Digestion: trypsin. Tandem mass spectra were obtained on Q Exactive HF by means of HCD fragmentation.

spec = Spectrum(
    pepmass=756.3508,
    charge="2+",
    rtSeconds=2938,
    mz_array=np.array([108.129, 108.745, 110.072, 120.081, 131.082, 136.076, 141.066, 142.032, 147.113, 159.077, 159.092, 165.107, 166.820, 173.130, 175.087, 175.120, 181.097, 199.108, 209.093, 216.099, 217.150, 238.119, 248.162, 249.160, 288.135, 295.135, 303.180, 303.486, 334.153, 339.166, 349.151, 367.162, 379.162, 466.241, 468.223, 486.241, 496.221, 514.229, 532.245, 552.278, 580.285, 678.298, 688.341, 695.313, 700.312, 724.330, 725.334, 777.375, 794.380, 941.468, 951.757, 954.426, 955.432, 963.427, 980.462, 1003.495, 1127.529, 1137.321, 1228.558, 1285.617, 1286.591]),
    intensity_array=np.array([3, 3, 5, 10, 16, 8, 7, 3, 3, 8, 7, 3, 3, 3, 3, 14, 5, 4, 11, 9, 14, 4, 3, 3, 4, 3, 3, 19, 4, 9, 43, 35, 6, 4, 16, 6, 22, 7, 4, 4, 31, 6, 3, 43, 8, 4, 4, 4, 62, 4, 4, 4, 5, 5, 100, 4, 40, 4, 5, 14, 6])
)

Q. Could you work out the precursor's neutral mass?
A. 1510.687 Da; that is (m/z − 1.00728) times 2.

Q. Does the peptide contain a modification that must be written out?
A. The answer is no.

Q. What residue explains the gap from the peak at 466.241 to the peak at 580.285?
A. Measured gap 114.044 versus residue mass 114.043: a match to asparagine (N).

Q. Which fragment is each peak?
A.
  120.08 F immonium
  131.08 GT-CO internal
  136.08 Y immonium
  141.07 GT-H2O internal
  159.08 GT internal
  159.09 W immonium
  175.12 y1
  199.11 a2
  209.09 b2-H2O
  303.18 y2
  367.16 b4-H2O
  466.24 y3
  514.23 b5-H2O
  532.25 b5
  580.29 y4
  695.31 y5
  700.31 b6-H2O
  794.38 y6
  963.43 y7-NH3
  980.46 y7
  1127.53 y8

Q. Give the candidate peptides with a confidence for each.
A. EPGTFWVDNYQR
Confidence: secure

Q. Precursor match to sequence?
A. The theoretical m/z is 756.3493, which gives an error of +2.0 ppm.